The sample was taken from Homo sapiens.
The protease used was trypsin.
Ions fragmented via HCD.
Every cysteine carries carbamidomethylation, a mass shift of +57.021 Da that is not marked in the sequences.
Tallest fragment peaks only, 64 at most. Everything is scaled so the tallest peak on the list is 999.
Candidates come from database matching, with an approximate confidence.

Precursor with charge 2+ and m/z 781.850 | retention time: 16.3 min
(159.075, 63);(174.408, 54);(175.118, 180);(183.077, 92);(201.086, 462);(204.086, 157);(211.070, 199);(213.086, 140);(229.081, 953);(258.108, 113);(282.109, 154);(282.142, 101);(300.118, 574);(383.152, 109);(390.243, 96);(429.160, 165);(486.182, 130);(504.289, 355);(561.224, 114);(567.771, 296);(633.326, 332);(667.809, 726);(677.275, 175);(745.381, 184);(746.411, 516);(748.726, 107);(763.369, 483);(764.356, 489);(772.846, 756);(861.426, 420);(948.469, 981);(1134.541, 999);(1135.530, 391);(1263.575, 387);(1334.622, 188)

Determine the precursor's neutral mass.
Result 1561.685 Da; calc: (m/z − 1.00728) × 2.

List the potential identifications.
[Acetyl]-ADAEGESDLENSRK
How sure: firm, 99%
Next best: none found

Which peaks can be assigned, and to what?
a2 = 201.086, b2-H2O = 211.070, b2 = 229.081, internal AEG = 258.108, b3-H2O = 282.109, b3 = 300.118, y3 = 390.243, b4 = 429.160, b5 = 486.182, y4 = 504.289, y10++ = 567.771, y5 = 633.326, y12++ = 667.809, y6 = 746.411, precursor-H2O++ = 772.846, y8 = 948.469, y10 = 1134.541, y11 = 1263.575, y12 = 1334.622

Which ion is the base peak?
Ion y10 is the peak at m/z 1134.541: the last 10 residues (GESDLENSRK), charge 1+.

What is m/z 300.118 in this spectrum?
That's b3 at m/z 300.118, in other words the first 3 residues (ADA), charge 1+.

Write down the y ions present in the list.
y3, y4, y5, y6, y8, y10, y11 and y12.

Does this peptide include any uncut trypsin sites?
Yes; the enzyme missed 1, after R13.